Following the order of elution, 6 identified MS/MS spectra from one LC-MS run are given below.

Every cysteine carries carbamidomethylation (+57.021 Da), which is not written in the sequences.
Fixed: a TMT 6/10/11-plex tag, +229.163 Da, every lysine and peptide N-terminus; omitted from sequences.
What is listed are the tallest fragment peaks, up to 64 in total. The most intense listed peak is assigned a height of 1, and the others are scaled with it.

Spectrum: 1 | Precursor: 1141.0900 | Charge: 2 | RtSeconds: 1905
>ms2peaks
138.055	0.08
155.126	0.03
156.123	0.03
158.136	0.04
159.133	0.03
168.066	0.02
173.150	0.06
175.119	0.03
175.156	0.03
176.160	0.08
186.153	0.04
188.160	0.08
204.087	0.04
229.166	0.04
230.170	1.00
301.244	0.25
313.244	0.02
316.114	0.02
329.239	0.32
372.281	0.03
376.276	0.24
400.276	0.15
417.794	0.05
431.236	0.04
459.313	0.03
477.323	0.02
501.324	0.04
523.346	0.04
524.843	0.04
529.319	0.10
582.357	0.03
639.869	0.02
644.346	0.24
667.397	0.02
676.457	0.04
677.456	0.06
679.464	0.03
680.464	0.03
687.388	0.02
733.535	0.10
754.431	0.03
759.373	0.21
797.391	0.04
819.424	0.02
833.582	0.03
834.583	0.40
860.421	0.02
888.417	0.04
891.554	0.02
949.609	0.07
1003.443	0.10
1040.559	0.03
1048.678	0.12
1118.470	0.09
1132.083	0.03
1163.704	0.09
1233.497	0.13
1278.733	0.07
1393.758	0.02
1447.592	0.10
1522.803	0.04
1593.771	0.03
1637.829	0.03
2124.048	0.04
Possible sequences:
* VAEDDEDDDVDTKK (99%)
Matched intensity: 76%
Measured neutral mass: 2280.165 Da
Identified fragments: 230.170 -> whole tag; 834.583 -> y3; 329.239 -> b1; 301.244 -> a1; 376.276 -> y1; 644.346 -> b4; 759.373 -> b5; 400.276 -> b2; 1233.497 -> b9; 1048.678 -> y5; 529.319 -> b3; 1003.443 -> b7; 1447.592 -> b11; 733.535 -> y2; 1163.704 -> y6; 1118.470 -> b8; 949.609 -> y4; 1278.733 -> y7; 501.324 -> a3; 1522.803 -> y9; 888.417 -> b6; 1637.829 -> y10; 372.281 -> a2; 1132.083 -> precursor-H2O++; 459.313 -> int TK; 1393.758 -> y8; 316.114 -> int AED; 639.869 -> y7++; 819.424 -> y10++; 860.421 -> a6

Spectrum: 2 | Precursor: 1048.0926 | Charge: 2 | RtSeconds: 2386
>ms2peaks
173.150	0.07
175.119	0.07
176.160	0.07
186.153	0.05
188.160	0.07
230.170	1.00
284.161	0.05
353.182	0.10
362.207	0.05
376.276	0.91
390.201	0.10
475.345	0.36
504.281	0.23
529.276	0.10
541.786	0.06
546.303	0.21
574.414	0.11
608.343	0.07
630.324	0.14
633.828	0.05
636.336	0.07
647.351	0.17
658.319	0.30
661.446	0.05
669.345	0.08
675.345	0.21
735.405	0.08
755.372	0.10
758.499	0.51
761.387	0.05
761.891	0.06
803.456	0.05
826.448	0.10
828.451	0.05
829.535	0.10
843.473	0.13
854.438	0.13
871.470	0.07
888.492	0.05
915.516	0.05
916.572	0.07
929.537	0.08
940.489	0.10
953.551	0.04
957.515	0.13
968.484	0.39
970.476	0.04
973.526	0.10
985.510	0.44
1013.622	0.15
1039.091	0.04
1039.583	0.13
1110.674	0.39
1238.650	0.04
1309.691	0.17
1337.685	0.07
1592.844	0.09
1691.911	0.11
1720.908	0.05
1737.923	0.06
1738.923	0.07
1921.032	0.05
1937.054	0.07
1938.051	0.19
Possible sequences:
* CREPVNPPSAPSVVK (99%)
Matched intensity: 75%
Measured neutral mass: 2094.171 Da
Identified fragments: 230.170 -> whole tag; 376.276 -> y1; 758.499 -> y5; 985.510 -> b6; 968.484 -> b6-NH3; 1110.674 -> y9; 475.345 -> y2; 658.319 -> b3-NH3; 546.303 -> b2; 675.345 -> b3; 647.351 -> a3; 1309.691 -> a10; 1013.622 -> y8; 957.515 -> a6; 854.438 -> b5-NH3; 843.473 -> a5; 1039.583 -> precursor-NH3++; 574.414 -> y3; 829.535 -> y6; 529.276 -> b2-NH3; 755.372 -> b4-NH3; 353.182 -> int PPSA; 390.201 -> b1; 669.345 -> b10++; 871.470 -> b5; 1337.685 -> b10; 916.572 -> y7; 761.891 -> b12++ isotope; 541.786 -> b7++; 633.828 -> b9++; 362.207 -> a1; 284.161 -> int PSV; 761.387 -> b12++; 661.446 -> y4; 1039.091 -> precursor-H2O++

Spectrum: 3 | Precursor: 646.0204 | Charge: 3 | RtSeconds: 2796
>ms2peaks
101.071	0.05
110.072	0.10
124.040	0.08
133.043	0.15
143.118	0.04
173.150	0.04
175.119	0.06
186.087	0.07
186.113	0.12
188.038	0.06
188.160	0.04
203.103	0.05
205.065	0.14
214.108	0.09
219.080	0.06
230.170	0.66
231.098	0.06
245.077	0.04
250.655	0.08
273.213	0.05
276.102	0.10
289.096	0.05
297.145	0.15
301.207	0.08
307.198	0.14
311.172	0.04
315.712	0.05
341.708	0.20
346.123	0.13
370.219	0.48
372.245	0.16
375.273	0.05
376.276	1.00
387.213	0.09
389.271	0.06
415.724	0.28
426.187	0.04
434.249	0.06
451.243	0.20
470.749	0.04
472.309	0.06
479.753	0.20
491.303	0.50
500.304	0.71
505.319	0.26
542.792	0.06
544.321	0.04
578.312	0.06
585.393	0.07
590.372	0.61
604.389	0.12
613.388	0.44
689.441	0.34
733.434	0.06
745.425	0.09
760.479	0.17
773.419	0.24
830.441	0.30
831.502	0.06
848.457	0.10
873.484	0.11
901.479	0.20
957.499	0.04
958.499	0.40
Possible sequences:
* AAQLCGAGM(ox)AAVVDK (99%)
Matched intensity: 64%
Measured neutral mass: 1935.039 Da
Identified fragments: 376.276 -> y1; 500.304 -> b3; 230.170 -> whole tag; 590.372 -> y3; 491.303 -> y2; 613.388 -> b4; 958.499 -> b8; 689.441 -> y4; 830.441 -> b6; 773.419 -> b5; 901.479 -> b7; 760.479 -> y5; 372.245 -> b2; 133.043 -> Imm-C(cam); 205.065 -> int GM(ox); 873.484 -> a7; 276.102 -> int AGM(ox); 745.425 -> a5; 301.207 -> b1; 585.393 -> a4; 186.087 -> int GAG; 472.309 -> a3; 219.080 -> int M(ox)A; 101.071 -> Imm-Q; 289.096 -> int CGA; 273.213 -> a1

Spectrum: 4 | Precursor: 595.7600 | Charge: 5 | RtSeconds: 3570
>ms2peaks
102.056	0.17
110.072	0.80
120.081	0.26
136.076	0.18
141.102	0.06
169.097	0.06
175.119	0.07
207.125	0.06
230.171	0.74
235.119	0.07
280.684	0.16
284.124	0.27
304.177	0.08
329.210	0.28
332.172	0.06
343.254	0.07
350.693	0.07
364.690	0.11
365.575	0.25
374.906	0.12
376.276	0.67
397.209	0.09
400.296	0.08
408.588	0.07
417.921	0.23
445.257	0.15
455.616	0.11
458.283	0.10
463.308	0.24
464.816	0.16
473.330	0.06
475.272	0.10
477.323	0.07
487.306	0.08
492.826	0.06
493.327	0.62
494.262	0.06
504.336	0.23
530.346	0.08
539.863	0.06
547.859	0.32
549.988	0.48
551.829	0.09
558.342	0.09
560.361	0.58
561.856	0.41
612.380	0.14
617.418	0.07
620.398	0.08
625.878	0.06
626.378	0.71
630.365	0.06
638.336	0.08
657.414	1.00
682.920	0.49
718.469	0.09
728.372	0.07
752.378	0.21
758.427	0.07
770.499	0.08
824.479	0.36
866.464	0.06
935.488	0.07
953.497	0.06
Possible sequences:
* VKLEGHELPADLPPHLIPPSK (99%)
Matched intensity: 73%
Measured neutral mass: 2973.764 Da
Identified fragments: 657.414 -> y4; 110.072 -> Imm-H; 230.171 -> whole tag; 626.378 -> b7++; 376.276 -> y1; 493.327 -> b5++; 560.361 -> y3; 682.920 -> b8++; 549.988 -> b11+++; 561.856 -> b6++; 824.479 -> b11++; 329.210 -> y4++; 284.124 -> int PAD; 463.308 -> y2; 417.921 -> b7+++; 102.056 -> Imm-E; 464.816 -> b4++; 280.684 -> y3++; 445.257 -> int LPPH; 374.906 -> b6+++; 455.616 -> b8+++; 397.209 -> int LPAD; 558.342 -> int PPHLI; 770.499 -> y5; 400.296 -> b3++; 235.119 -> int PH; 141.102 -> int PA-CO; 332.172 -> int PPH; 169.097 -> int PA; 207.125 -> int PH-CO; 494.262 -> int PADLP
Likely co-fragmented peptide: SASYNLSLTLQK/3 at m/z 595.02, with 475.272 -> b3; 504.336 -> y2; 617.418 -> y3; 638.336 -> b4; 718.469 -> y4; 752.378 -> b5

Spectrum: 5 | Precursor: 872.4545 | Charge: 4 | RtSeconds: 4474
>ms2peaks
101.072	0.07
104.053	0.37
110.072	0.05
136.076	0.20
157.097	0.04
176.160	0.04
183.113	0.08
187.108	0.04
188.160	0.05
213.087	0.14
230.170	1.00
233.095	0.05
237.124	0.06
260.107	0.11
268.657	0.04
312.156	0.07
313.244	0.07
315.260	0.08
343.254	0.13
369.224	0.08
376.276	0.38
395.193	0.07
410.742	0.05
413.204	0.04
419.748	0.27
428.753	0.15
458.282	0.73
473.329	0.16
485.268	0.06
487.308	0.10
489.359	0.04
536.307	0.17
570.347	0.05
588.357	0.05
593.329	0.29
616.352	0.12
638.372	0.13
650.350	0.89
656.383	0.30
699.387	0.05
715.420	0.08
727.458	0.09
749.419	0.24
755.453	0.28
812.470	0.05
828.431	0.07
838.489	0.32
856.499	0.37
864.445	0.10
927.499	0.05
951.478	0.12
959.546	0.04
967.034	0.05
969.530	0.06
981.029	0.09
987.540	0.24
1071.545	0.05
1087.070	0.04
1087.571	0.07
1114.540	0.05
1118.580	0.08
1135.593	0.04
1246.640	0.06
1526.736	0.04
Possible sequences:
* IDPTVTMMQVEEKPDVTYSDVGGCK (99%)
Matched intensity: 83%
Measured neutral mass: 3485.789 Da
Identified fragments: 230.170 -> whole tag; 650.350 -> y4; 458.282 -> b2; 376.276 -> y1; 856.499 -> b6; 104.053 -> Imm-M; 838.489 -> b6-H2O; 656.383 -> b4; 593.329 -> y3; 755.453 -> b5; 987.540 -> b7; 749.419 -> y5; 136.076 -> Imm-Y; 536.307 -> y2; 213.087 -> int DP; 343.254 -> b1; 638.372 -> b4-H2O; 951.478 -> y7; 616.352 -> int EEK; 260.107 -> int MQ; 487.308 -> int EK; 864.445 -> y6; 981.029 -> b13++; 727.458 -> a5; 1118.580 -> b8; 315.260 -> a1; 715.420 -> int VEEK; 1087.571 -> b15++ isotope; 312.156 -> int PDV; 101.072 -> Imm-Q; 969.530 -> b7-H2O; 1246.640 -> b9; 570.347 -> int KPD; 699.387 -> int EKPD; 233.095 -> int TM; 1071.545 -> y15++; 1114.540 -> y8; 268.657 -> y2++; 1526.736 -> y12; 413.204 -> int DPTV; 1087.070 -> b15++; 959.546 -> a7; 157.097 -> int VG

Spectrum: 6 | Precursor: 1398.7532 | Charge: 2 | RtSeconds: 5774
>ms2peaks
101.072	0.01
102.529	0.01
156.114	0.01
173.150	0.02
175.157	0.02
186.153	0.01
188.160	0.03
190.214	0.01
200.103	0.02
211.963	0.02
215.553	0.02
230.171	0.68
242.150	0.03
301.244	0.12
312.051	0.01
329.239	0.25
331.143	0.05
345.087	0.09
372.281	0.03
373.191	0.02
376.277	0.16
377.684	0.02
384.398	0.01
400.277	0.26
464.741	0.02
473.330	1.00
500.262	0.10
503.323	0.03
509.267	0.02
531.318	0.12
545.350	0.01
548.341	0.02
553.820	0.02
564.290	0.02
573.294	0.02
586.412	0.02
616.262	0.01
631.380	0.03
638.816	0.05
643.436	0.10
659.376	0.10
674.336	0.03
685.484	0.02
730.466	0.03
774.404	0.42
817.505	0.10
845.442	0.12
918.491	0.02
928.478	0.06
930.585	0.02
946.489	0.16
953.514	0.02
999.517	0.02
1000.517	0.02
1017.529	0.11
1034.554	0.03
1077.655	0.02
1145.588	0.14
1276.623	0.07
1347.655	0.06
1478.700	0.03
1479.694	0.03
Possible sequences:
* VAMQDATAQMAMLQFISSGLPK (99%)
Matched intensity: 87%
Measured neutral mass: 2795.492 Da
Identified fragments: 473.330 -> y2; 230.171 -> whole tag; 774.404 -> b5; 400.277 -> b2; 329.239 -> b1; 946.489 -> b7; 376.277 -> y1; 1145.588 -> b9; 845.442 -> b6; 531.318 -> b3; 301.244 -> a1; 1017.529 -> b8; 817.505 -> y6; 643.436 -> y4; 659.376 -> b4; 1276.623 -> b10; 1347.655 -> b11; 928.478 -> b7-H2O; 331.143 -> int AMQ; 730.466 -> y5; 242.150 -> int LQ; 631.380 -> a4; 503.323 -> a3; 1479.694 -> b12 isotope; 372.281 -> a2; 1478.700 -> b12; 1077.655 -> y8; 1000.517 -> b8-H2O isotope; 930.585 -> y7; 586.412 -> y3; 999.517 -> b8-H2O; 200.103 -> int AQ; 373.191 -> int MLQ; 918.491 -> a7; 101.072 -> Imm-Q

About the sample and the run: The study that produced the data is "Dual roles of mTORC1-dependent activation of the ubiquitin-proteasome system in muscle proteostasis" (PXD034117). Material from Mus musculus was analysed. Conditions of this sample: material: skeletal muscle. For digestion, trypsin was used. These spectra were measured on Q Exactive HF.